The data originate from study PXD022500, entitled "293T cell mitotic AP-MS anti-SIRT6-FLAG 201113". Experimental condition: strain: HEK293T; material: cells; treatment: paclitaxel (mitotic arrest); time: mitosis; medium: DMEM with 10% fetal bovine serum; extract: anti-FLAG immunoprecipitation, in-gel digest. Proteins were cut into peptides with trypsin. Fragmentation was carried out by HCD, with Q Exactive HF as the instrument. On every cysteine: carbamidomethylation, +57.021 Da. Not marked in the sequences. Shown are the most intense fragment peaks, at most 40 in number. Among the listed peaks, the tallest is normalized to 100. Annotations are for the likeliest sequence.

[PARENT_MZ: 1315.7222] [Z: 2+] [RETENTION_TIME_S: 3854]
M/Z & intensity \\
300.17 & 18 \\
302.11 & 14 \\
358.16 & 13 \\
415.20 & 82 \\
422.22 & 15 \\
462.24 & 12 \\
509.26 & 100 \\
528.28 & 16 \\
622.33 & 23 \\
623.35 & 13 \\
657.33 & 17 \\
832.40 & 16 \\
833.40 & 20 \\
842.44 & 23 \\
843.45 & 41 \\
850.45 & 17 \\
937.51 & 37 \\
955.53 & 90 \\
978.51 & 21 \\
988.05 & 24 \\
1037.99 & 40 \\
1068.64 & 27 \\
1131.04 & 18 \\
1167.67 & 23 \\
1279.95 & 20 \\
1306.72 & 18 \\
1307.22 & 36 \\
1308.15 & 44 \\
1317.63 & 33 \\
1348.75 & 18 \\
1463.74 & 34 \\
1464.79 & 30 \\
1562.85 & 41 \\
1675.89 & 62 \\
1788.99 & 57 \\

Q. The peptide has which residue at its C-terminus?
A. K, lysine.

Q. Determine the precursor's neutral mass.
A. Using (m/z − 1.00728) × 2, the mass is 2629.430 Da.

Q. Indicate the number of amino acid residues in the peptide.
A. 23 amino acid residues.

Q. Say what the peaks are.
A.
y4	422.22
y5 +S	509.26
y6 +I	622.33
y8 +EV	850.45
y9 +Q	978.51
y12 +ELK	1348.75
y13 +D	1463.74
y14 +V	1562.85
y15 +I	1675.89
y16 +I	1788.99
b2 +IW	300.17
b3 +D	415.20
b4 +L	528.28
b5 +E	657.33
b7 +GK	842.44
b8 +I	955.53
b10 +IV	1167.67
b8-H2O	937.51
parent-H2O++	1306.72
parent-NH3++	1307.22
internal-WD	302.11
internal-DLE	358.16

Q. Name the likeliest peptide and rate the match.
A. IWDLEGKIIVDELKQEVISTSSK - 99%

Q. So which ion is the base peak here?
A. m/z 509.26: y5, the last 5 residues (STSSK), charge 1+.

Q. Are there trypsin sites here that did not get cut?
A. Total missed: 2 (after K7 and K14).

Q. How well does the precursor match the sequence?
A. We calculate m/z 1315.7180, so the error is +3.2 ppm.

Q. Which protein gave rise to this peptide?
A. Small ribosomal subunit protein RACK1 (RACK1, P63244), residues 258 to 280.